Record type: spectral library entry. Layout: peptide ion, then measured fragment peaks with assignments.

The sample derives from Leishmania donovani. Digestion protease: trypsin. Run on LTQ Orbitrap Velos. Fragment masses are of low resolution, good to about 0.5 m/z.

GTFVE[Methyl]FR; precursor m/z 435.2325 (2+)
136.1: 0.176
159.0: 0.092 b2
170.1: 0.102
175.1: 0.396 y1
179.1: 0.079
185.1: 0.078
199.1: 0.242
202.2: 0.095
216.1: 0.076
219.2: 0.089
227.2: 0.074
237.1: 0.073
245.0: 0.077
246.2: 0.118
249.1: 0.189
266.2: 0.124
277.3: 0.078
287.4: 0.092
288.1: 0.577 b3-H2O
293.2: 0.093
298.3: 0.127
299.2: 0.633
305.2: 0.080 y2-NH3
306.2: 0.252 b3
322.2: 0.578 y2
338.4: 0.100
343.2: 0.074
356.4: 0.230 y5^2+
359.2: 0.123
363.3: 0.091
364.2: 0.262
373.2: 0.089
375.4: 0.109
377.2: 0.222 a4
390.4: 0.093
391.2: 0.083
398.9: 0.297
400.3: 0.126
404.2: 0.357
405.2: 0.607 b4
406.4: 0.126
445.3: 0.161
465.2: 0.805 y3
512.0: 0.088
524.2: 0.094
525.5: 0.093
528.0: 0.114
530.5: 0.118
547.1: 0.113
548.4: 0.262 b5
562.3: 0.095
564.4: 1.000 y4
566.4: 0.085
585.5: 0.162
593.3: 0.155
601.5: 0.073
607.3: 0.141
629.0: 0.116
643.5: 0.076
696.4: 0.120
711.4: 0.611 y5
766.5: 0.168
846.6: 0.107
848.5: 0.121
Match confidence: 90%